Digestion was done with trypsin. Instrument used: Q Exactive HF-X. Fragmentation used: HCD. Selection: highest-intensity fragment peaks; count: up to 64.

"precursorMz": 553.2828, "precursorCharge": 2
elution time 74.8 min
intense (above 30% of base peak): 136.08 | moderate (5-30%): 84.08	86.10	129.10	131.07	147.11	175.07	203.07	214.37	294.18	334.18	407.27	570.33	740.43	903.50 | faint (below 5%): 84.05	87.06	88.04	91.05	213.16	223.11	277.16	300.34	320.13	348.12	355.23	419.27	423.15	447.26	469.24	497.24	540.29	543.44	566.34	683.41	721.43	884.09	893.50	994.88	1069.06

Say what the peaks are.
y1+ = 147.11; y2+ = 294.18; y3+ = 407.27; y4+ = 570.33; y5+ = 683.41; y6+ = 740.43; y7+ = 903.50; b2+ = 203.07; b4+ = 423.15; y1-H2O+ = 129.10; y2-NH3+ = 277.16; b3-H2O+ = 348.12; a1+ = 88.04; a2+ = 175.07; internal-YGL = 334.18; internal-GLYI = 447.26; internal-YGLY = 497.24; imm K-NH3 = 84.08; imm L/I = 86.10; imm Y = 136.08

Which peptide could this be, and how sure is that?
1. DSYGLYIFK - 0.99

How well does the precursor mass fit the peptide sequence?
That is an error of +1.7 ppm, since the calculated m/z is 553.2819.

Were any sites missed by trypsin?
The peptide contains none.